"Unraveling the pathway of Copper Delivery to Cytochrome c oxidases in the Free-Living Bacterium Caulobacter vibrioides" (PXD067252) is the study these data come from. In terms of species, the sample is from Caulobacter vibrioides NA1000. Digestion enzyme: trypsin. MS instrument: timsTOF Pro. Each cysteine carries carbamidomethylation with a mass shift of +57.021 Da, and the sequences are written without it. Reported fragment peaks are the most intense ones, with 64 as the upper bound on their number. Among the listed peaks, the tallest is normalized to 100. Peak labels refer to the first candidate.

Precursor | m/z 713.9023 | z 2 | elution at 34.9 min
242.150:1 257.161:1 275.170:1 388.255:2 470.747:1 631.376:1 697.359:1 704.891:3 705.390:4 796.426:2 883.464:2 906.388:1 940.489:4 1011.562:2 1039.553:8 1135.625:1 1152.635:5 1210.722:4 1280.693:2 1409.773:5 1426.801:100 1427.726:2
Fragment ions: 275.170 y2; 388.255 y3; 631.376 y6; 1210.722 y11; 697.359 b6; 796.426 b7; 883.464 b8; 940.489 b9; 470.747 b9^2; 1039.553 b10; 1152.635 b11; 1280.693 b12; 257.161 y2-H2O; 1011.562 a10; 704.891 p-H2O^2; 705.390 p-NH3^2; 1426.801 p
Top hit: SEVRPQVSGVIQK (confidence 99%)
Molecular formula: C61H107N19O20
Calculated mass: 1425.7940 Da
Intensity explained: 93%
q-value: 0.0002
Taxon: Caulobacter vibrioides
Cleavage: one end was not made by the enzyme
Residues whose order the peaks leave open: S1-E2, V3-Q6